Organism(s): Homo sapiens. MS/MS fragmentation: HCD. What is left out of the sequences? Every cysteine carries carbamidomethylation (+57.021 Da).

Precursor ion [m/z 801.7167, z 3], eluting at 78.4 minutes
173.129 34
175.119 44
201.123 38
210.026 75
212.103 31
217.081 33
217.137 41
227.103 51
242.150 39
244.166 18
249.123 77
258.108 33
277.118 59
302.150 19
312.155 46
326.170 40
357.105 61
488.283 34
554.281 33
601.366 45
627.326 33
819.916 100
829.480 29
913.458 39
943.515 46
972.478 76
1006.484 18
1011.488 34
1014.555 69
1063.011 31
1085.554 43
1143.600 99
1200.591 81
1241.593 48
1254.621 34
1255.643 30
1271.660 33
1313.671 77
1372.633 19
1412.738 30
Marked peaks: 175.119 y1, 972.478 y8, 1085.554 y9, 1200.591 y10, 1313.671 y11, 1412.738 y12, 819.916 y14++, 357.105 b4-H2O, 326.170 internal-PEV, 554.281 internal-PEVLD
Top candidate: DN[+0.9840]GSIYNPEVLDITEETLHSR (0.90)
Modified residues: deamidation on N2
Chemical formula: C102H159N27O40
Error: +1.9 ppm
Explained intensity: 32%
Backbone bonds with an ion: 7 of 20
Taxon: Homo sapiens
Precursor neutral mass: 2402.128 Da
Order taken from the database: D1-N7, P8-E9, T14-S20